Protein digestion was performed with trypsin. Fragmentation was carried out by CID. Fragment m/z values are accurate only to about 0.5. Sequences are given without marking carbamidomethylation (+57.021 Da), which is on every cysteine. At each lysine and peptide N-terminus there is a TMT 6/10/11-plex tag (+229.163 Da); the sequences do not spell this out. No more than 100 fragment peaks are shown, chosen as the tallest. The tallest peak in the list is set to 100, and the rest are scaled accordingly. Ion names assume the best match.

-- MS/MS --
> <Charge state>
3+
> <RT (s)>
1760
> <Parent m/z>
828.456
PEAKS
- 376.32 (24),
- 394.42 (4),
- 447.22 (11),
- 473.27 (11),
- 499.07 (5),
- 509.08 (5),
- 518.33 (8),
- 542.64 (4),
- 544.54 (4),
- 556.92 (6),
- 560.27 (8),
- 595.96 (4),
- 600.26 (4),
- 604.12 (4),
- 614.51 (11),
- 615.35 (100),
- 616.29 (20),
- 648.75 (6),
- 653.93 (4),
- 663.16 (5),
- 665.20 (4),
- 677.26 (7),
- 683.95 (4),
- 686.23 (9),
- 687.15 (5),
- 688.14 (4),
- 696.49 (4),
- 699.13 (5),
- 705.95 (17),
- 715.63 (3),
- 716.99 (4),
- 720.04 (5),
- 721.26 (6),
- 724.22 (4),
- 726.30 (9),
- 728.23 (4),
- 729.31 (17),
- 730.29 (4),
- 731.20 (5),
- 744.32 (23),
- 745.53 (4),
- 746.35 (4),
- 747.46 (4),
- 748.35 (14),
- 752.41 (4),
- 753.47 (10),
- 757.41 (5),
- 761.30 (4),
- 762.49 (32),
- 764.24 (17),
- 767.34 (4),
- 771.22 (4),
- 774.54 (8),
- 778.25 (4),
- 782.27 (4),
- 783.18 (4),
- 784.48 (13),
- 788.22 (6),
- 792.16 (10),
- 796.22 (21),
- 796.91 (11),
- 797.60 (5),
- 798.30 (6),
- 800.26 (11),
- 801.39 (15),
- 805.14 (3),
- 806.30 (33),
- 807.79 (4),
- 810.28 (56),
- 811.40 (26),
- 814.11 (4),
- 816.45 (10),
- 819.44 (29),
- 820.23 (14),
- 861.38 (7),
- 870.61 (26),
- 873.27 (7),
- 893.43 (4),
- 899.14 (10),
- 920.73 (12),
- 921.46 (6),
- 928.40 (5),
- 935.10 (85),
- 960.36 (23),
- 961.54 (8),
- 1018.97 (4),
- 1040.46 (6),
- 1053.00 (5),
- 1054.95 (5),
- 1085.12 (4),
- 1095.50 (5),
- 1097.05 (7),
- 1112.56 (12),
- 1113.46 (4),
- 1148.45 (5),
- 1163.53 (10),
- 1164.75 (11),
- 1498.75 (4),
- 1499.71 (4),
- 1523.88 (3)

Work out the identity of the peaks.
y1+ 376.32
y2+ 447.22
y3+ 518.33
y4+ 615.35
y5+ 744.32
y7+ 960.36
y12++ 686.23
b7+ 928.40
b9+ 1112.56
b13++ 705.95
b14+ 1523.88
b14++ 762.49
b15++ 806.30
b16++ 870.61
b17++ 935.10
b19++ 1018.97
y5-H2O+ 726.30
b5-H2O+ 752.41
b9-NH3+ 1095.50
b15-H2O++ 796.91
b14-H2O++ or b5-NH3+ 753.47
y4+ isotope 616.29
y7+ isotope 961.54
b9+ isotope 1113.46

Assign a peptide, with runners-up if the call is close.
* LRPSSTGPSPSGGLSEEPAAK (prob. 0.99)

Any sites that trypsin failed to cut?
None present.

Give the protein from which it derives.
Uncharacterized protein KIAA1671 (KIAA1671, Q9BY89), residues 84 to 104.

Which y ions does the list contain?
y1, y2, y3, y4, y5, y7 and y12.